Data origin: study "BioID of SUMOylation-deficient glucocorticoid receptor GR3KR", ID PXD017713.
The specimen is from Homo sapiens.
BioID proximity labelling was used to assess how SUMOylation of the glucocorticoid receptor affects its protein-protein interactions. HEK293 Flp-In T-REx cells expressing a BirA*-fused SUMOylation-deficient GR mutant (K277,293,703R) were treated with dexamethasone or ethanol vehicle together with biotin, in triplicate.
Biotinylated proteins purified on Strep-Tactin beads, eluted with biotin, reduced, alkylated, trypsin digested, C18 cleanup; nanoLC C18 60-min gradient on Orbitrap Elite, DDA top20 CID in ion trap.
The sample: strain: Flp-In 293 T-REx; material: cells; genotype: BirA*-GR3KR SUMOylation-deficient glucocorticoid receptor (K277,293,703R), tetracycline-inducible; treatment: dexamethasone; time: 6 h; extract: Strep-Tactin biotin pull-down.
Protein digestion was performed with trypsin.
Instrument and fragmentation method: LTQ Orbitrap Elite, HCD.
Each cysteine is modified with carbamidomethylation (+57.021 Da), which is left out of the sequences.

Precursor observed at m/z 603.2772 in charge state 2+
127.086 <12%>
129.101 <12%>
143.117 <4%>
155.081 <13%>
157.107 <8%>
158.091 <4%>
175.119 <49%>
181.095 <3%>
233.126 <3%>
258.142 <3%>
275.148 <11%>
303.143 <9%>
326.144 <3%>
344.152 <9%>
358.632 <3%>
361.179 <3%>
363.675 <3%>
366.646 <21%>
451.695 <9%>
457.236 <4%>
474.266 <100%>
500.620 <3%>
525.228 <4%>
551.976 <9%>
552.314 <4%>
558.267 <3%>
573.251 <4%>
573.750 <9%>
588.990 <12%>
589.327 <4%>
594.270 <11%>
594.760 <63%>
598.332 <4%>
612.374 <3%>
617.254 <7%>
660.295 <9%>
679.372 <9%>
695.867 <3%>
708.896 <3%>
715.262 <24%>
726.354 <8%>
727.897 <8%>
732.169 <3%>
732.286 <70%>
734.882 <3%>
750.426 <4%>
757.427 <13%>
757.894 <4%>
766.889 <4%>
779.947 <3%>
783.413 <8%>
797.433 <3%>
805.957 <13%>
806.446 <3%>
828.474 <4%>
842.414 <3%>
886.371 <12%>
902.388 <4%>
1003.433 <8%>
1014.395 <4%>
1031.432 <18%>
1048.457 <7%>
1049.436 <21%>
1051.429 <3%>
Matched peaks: 175.12 y1 +R, 361.18 y3 +GE, 474.27 y4 +L, 726.35 y6 +HD, 363.68 y6²⁺, 886.37 y7 +C, 1049.44 y8 +Y, 525.23 y8²⁺, 617.25 b4, 732.29 b5 +D, 366.65 b5²⁺, 902.39 b7 +LG, 451.70 b7²⁺, 1031.43 b8 +E, 157.11 y1-H2O, 158.09 y1-NH3, 344.15 y3-NH3, 457.24 y4-NH3, 303.14 b2-NH3, 715.26 b5-NH3, 1014.40 b8-NH3, 1003.43 a8, 594.27 precursor-H2O²⁺, 594.76 precursor-NH3²⁺
Candidate peptides:
  RYCHDLGER | 99%
Mods: only the fixed ones
Share of listed intensity explained: 67%
Cleavages seen: 8 of 8
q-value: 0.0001
Source protein: Myb-binding protein 1A (MYBBP1A, Q9BQG0)
Species: Homo sapiens
Precursor neutral mass: 1204.540 Da
Residues the ladder does not order: none